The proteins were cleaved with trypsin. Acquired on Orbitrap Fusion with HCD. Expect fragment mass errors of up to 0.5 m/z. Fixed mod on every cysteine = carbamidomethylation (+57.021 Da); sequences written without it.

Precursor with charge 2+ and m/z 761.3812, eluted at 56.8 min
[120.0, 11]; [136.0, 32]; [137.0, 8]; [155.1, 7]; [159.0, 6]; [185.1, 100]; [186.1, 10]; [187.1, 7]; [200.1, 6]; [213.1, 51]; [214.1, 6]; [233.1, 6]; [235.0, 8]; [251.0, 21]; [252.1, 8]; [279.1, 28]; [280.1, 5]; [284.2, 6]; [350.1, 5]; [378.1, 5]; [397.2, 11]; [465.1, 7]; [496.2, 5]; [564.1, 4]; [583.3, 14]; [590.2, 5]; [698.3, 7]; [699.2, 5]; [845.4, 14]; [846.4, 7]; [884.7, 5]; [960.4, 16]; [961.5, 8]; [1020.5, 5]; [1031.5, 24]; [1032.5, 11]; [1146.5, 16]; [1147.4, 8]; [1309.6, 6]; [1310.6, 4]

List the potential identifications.
IVYDADFDSVLEK[Label:13C(6)15N(2)] (confidence 0.99)

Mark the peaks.
120.0 is imm F, 136.0 is imm Y, 155.1 is y1, 185.1 is a2, 213.1 is b2, 284.2 is y2, 350.1 is y6²⁺, 397.2 is y3, 496.2 is y4, 583.3 is y5, 698.3 is y6, 845.4 is y7, 846.4 is y7 M+1, 960.4 is y8, 961.5 is y8 M+1, 1031.5 is y9, 1032.5 is y9 M+1, 1146.5 is y10, 1147.4 is y10 M+1, 1309.6 is y11, 1310.6 is y11 M+1

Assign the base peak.
The peak at m/z 185.1 is the ion a2, which here means the first 2 residues (IV), charge 1+, minus CO.

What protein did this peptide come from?
Clustered mitochondria protein 1 (CLU1, Q03690), residues 534 to 546.